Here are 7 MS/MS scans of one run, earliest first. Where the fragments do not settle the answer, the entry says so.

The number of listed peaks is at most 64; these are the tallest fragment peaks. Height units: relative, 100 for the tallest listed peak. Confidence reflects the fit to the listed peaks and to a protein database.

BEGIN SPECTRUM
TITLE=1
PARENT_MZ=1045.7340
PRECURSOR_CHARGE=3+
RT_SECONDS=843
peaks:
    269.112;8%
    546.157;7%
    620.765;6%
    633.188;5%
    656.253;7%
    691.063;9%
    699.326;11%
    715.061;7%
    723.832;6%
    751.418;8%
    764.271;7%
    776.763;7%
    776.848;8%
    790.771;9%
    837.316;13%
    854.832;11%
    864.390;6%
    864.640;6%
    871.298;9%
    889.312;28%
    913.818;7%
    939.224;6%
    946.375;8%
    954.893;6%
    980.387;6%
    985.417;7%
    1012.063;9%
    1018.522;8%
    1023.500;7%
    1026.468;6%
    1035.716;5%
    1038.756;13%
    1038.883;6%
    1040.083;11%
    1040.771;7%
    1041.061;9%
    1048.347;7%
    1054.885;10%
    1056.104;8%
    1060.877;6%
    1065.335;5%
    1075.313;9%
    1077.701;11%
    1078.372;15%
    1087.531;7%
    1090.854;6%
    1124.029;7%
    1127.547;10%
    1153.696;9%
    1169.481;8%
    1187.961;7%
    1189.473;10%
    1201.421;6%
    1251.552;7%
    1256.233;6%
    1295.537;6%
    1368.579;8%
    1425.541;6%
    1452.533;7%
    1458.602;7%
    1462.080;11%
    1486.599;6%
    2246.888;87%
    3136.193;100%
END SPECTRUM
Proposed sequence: QSSY[Phospho]SQQPY[Phospho]NNQGQQQNMESSGSQGGR
Posterior probability: 55%
Not ruled out: none in contention
Fragment ions: 864.390 (y9) | 2246.888 (y20) | 1187.961 (y21^2+) | 1295.537 (y23^2+) | 546.157 (b4) | 633.188 (b5) | 889.312 (b7) | 871.298 (b7-H2O)

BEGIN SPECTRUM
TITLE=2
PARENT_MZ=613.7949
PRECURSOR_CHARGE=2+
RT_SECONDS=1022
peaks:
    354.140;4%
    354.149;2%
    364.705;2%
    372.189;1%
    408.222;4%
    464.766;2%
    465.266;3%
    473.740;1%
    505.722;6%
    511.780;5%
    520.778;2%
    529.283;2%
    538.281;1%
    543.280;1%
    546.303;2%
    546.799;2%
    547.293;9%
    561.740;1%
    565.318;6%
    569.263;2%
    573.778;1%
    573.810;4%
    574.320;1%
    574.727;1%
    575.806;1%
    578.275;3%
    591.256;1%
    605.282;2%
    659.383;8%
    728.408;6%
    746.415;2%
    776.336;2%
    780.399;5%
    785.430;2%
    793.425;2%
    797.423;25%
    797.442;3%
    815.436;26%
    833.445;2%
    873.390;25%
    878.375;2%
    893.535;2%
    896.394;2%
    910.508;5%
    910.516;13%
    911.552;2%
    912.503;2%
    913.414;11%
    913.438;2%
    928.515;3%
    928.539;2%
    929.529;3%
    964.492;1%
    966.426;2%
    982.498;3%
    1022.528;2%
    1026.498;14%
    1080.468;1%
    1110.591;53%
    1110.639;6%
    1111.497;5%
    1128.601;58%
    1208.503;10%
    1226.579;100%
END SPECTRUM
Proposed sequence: AEISS[Phospho]IRENK
Posterior probability: 70%
Not ruled out: AEIS[Phospho]SIRENK 30%
Fragment ions (first sequence): 546.303 (y4) | 659.383 (y5) | 913.414 (y7) | 1026.498 (y8) | 578.275 (y9^2+) | 966.426 (b8) | 1080.468 (b9) | 372.189 (y3-H2O) | 728.408 (y6-H3PO4) | 364.705 (y6-H3PO4^2+) | 815.436 (y7-H3PO4) | 896.394 (y7-NH3) | 408.222 (y7-H3PO4^2+) | 928.515 (y8-H3PO4) | 464.766 (y8-H3PO4^2+) | 569.263 (y9-H2O^2+) | 982.498 (b9-H3PO4) | 605.282 (p-NH3^2+) | 1226.579 (p) | 465.266 (y8-H3PO4^2+ 13C)

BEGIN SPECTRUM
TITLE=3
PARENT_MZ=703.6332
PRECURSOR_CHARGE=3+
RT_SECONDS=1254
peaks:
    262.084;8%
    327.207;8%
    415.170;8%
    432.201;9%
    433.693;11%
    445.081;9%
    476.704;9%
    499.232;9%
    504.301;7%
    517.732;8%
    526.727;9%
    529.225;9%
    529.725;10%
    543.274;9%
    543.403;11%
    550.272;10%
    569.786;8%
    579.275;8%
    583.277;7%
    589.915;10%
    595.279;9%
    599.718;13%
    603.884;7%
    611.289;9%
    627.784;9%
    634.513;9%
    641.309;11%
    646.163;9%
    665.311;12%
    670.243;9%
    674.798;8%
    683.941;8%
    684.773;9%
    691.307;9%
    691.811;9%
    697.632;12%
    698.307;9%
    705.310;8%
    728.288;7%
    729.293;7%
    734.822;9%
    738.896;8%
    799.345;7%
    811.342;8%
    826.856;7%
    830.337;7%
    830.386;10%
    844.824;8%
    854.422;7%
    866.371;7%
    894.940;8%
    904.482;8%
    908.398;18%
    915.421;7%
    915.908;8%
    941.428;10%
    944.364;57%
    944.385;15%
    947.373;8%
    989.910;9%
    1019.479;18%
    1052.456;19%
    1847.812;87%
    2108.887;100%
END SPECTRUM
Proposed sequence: TC[Carbamidomethyl]PVHESPSGIDTSETS[Phospho]PK
Posterior probability: 80%
Not ruled out: TC[Carbamidomethyl]PVHESPSGIDTSET[Phospho]SPK 15%
Fragment ions (first sequence): 728.288 (y6) | 415.170 (y7^2+) | 944.364 (y8) | 529.225 (y9^2+) | 1847.812 (y17) | 262.084 (b2) | 811.342 (b7) | 908.398 (b8) | 1052.456 (b10) | 526.727 (b10^2+) | 583.277 (b11^2+) | 691.307 (b13^2+) | 734.822 (b14^2+) | 799.345 (b15^2+) | 543.274 (y5-H3PO4) | 697.632 (p-H2O^3+) | 2108.887 (p) | 529.725 (y9^2+ 13C) | 691.811 (b13^2+ 13C)

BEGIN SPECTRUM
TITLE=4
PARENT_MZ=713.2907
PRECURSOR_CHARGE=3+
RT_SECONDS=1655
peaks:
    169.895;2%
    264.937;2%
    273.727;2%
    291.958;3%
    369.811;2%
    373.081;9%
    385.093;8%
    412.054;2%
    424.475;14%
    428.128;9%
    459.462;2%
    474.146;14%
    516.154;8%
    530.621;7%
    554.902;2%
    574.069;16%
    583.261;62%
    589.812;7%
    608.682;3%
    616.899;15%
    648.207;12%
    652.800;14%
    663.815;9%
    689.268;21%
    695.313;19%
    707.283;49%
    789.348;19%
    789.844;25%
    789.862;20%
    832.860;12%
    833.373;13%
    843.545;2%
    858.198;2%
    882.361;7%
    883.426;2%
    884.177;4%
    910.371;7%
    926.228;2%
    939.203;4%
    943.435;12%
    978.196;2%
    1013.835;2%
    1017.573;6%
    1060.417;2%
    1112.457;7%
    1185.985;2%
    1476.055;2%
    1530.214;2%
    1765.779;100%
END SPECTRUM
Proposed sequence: Y[Phospho]ETSSTSAGDRY[Phospho]DSLLGR
Posterior probability: 50%
Not ruled out: Y[Phospho]ETSSTSAGDRYDS[Phospho]LLGR 10%
Fragment ions (first sequence): 695.313 (y12^2+) | 789.348 (y14^2+) | 1765.779 (y16) | 373.081 (b2) | 707.283 (p-H2O^3+) | 789.844 (y14^2+ 13C)

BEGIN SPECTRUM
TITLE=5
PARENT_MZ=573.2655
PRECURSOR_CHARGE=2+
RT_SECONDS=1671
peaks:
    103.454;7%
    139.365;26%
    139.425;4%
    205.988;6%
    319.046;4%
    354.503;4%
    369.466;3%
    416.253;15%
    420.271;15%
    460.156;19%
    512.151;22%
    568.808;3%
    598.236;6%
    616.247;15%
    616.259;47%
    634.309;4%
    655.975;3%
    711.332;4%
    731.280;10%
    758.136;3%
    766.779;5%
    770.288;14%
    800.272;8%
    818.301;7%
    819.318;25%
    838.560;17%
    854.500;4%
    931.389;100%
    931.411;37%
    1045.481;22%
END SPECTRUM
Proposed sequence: TLLSDPTY[Phospho]R
Posterior probability: 99%
Not ruled out: none in contention
Explained intensity: 30%; Cleavages seen: 4 of 8
Fragment ions: 616.247 (y4) | 731.280 (y5) | 818.301 (y6) | 931.389 (y7) | 598.236 (y4-H2O)

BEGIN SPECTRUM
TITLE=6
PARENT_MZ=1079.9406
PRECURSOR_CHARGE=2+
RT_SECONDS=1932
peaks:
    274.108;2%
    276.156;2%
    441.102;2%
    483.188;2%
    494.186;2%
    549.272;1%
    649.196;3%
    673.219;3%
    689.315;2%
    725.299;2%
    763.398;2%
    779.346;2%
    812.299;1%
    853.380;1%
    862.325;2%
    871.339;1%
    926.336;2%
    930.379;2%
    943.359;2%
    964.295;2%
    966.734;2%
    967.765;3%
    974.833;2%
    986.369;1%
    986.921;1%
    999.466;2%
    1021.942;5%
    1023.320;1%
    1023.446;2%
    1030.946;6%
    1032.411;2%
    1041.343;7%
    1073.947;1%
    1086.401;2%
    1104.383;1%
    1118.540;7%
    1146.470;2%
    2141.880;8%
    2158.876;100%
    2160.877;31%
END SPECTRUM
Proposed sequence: GESSASS[Phospho]PEEPEEITC[Carbamidomethyl]LEK
Posterior probability: 40%
Not ruled out: GESS[Phospho]ASSPEEPEEITC[Carbamidomethyl]LEK 35%; GESSAS[Phospho]SPEEPEEITC[Carbamidomethyl]LEK 10%
Fragment ions (first sequence): 276.156 (y2) | 549.272 (y4) | 763.398 (y6) | 1118.540 (y9) | 986.921 (y17^2+) | 274.108 (b3) | 1041.343 (b10) | 943.359 (b10-H3PO4) | 1023.320 (b10-H2O) | 1030.946 (p-H3PO4^2+) | 2158.876 (p)

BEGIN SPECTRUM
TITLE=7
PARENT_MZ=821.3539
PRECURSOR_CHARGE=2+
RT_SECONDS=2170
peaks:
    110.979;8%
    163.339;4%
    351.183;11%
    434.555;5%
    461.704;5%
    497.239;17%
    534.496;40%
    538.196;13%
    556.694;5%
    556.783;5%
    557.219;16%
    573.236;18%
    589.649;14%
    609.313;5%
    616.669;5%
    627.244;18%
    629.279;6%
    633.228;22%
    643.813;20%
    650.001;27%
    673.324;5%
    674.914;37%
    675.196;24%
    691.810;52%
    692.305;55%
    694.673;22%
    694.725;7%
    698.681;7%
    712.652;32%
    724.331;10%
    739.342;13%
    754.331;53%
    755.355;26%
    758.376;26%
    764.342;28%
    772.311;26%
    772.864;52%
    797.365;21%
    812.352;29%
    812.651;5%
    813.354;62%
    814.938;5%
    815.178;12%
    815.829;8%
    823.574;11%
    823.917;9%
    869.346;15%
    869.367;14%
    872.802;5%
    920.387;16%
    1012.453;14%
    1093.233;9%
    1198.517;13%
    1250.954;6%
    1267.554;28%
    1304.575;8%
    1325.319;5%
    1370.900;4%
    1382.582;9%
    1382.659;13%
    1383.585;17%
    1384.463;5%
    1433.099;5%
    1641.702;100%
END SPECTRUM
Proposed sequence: QMPSESLDPAFS[Phospho]PR
Posterior probability: 90%
Not ruled out: none in contention
Explained intensity: 27%; Cleavages seen: 5 of 13
Fragment ions: 754.331 (y6) | 869.346 (y7) | 1198.517 (y10) | 1382.582 (y12) | 691.810 (y12^2+) | 573.236 (b5) | 1267.554 (y11-H2O) | 812.352 (p-H2O^2+) | 1641.702 (p)

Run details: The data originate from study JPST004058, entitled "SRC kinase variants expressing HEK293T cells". The sample derives from Homo sapiens. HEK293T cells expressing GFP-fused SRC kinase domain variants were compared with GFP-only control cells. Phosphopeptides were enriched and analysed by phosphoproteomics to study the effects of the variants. The sample: strain: HEK293T; material: cell lysate; extract: TiO2 phosphopeptide enrichment. Digestion: trypsin.